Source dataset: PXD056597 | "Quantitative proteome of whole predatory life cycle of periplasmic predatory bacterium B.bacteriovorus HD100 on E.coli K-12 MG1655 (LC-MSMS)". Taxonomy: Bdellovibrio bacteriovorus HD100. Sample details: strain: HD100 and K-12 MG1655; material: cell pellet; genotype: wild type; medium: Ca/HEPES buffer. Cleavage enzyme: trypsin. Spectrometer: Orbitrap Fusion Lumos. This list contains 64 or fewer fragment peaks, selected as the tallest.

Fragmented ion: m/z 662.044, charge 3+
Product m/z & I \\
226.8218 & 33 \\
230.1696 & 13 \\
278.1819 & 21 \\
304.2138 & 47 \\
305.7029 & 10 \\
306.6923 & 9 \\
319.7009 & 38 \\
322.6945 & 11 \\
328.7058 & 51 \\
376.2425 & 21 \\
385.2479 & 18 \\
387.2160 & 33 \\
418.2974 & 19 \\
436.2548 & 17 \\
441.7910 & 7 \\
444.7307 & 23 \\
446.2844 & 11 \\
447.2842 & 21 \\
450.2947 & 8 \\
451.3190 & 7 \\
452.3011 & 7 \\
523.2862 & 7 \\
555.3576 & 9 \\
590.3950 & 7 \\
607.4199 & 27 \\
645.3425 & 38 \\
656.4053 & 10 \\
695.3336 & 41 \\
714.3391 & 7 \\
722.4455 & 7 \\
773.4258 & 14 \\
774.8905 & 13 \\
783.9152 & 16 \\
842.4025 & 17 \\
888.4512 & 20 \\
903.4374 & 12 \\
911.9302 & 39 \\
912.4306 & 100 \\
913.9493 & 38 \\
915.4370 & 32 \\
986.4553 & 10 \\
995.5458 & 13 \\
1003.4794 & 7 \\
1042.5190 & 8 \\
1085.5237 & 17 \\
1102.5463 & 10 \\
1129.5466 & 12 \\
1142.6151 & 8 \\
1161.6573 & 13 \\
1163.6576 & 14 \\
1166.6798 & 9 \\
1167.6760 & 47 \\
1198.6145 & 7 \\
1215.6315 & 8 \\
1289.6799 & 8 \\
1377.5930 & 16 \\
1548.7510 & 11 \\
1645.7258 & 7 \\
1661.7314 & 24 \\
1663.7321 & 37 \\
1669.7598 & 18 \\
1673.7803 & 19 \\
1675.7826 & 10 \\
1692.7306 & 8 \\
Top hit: [+304.2071]-LHTLIVDDEAELRR [confident]
Mods: a TMTpro tag on the N-terminus; Chemical formula: C80[13C]7H147N23[15N]2O27; Theoretical neutral mass: 1983.1074 Da; Intensity explained: 30%; Backbone bonds with an ion: 9 of 13; From protein: Acetoacetate metabolism regulatory protein atoC (atoC, Q6MMW8); Protein positions: 5-18; Protein's organism: Bdellovibrio bacteriovorus
Labelled peaks:
ion	m/z
y5^2	322.69
y6 +E	773.43
y6^2	387.22
y7 +D	888.45
y7^2	444.73
y8 +D	1003.48
y9 +V	1102.55
y10 +I	1215.63
y13^2 +HTL	783.92
b1 +[+304.2071]-L	418.30
b2 +H	555.36
b2^2	278.18
b3 +T	656.41
b3^2	328.71
b4^2 +L	385.25
b5^2 +I	441.79
y8-17	986.46
y9-17	1085.52
y10-17	1198.61
b3-18^2	319.70
b4-18^2	376.24
Likely interfering peptide: [+304.2071]-MSGDFFGSEDK[+304.2071]R, 3+, precursor 662.01. Ions: b2 523.29, y2 607.42, b4 695.33, y3 722.45, b5 842.40, y6 995.55, y7 1142.62, y8 1289.68, b10 1377.59, y11 1548.75